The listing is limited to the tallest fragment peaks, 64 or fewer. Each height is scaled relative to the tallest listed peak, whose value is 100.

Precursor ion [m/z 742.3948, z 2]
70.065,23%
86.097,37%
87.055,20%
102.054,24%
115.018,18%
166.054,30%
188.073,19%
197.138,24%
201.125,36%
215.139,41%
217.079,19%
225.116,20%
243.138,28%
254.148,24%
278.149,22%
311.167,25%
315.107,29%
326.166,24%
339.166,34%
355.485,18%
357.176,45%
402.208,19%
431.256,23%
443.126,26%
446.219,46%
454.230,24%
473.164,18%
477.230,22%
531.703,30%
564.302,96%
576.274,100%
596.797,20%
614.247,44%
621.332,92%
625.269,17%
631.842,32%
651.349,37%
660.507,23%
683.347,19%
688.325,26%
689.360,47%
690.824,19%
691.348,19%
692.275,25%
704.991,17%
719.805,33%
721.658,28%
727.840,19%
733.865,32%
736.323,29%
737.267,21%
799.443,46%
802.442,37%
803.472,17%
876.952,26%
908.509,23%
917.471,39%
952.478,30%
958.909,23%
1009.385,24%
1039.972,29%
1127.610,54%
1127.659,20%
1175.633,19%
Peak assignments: y2+ +MK (278.149), y6+ (576.274), y7+ +I (689.360), y8+ +I (802.442), y9+ +D (917.471), y11+ +PI (1127.610), y11++ (564.302), y12++ +N (621.332), b2+ +EL (243.138), b3+ +N (357.176), b4+ +P (454.230), b8+ (908.509), b3-H2O+ (339.166), a1+ (102.054), a2+ (215.139), immonium P (70.065), immonium L/I (86.097), immonium N (87.055)
Potential peptides:
1. ELNPIDIIPGGSMK, 99%
PTMs: none
Theoretical neutral mass: 1482.7752 Da
Bonds covered: 8 of 13
Source protein: DNA-damage-repair/toleration protein (L484_006170, W9QKH1)
Residues: 190-203
Measured neutral mass: 1482.775 Da
Stretches of unproven order: E1-L2, P9-S12, M13-K14

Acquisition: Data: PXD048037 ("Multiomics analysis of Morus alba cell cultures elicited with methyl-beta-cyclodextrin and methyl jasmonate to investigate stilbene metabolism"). organism=Morus alba. Recorded for this sample: material: suspension culture cells; extract: total protein, phenol extraction, tryptic digest; time: 24 h. The digesting enzyme was trypsin. Note that the data were acquired on 6550 iFunnel Q-TOF LC/MS with CID fragmentation.